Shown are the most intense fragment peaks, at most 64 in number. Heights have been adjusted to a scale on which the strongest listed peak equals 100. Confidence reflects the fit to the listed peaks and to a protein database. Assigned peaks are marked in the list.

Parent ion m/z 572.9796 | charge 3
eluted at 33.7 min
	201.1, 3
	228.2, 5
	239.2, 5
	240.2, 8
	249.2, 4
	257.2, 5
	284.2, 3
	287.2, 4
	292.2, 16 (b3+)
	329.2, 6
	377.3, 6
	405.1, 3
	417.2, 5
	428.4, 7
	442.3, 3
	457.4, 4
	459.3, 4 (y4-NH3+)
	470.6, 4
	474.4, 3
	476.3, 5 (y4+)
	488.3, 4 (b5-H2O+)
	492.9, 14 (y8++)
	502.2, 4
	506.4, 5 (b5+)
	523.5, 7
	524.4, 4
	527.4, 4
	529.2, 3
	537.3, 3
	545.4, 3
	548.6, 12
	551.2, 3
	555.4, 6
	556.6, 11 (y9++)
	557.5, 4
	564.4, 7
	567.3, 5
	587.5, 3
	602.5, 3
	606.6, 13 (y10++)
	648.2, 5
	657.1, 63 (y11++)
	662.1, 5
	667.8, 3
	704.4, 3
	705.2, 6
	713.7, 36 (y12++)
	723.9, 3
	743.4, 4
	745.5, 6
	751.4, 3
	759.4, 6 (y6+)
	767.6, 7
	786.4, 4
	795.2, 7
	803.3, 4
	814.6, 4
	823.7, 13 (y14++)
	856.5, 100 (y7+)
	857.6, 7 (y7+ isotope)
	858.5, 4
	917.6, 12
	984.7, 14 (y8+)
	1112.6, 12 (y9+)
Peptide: AGYLTVQKPWPGMLR - very strong
Calculated mass: 1715.9181 Da
Matched intensity: 58%
Cleavages seen: 9 of 14
Precursor neutral mass: 1715.917 Da
Order not shown by the fragments: G2-Y3, W10-P11, G12-R15

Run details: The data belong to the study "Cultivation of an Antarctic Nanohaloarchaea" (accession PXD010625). Sample conditions: run type: fraction series; organism: Candidatus Nanohaloarchaeum antarcticus with Halorubrum lacusprofundi (enrichment co-culture); material: cells (whole cell protein extract); extract: SDS-PAGE gel slice, in-gel trypsin digest; fraction: gel slice 95-175 kDa. Protein cleavage by trypsin. The instrument in this experiment was Orbitrap Fusion Lumos. Fragments were measured at unit resolution, so match them within 0.5 m/z.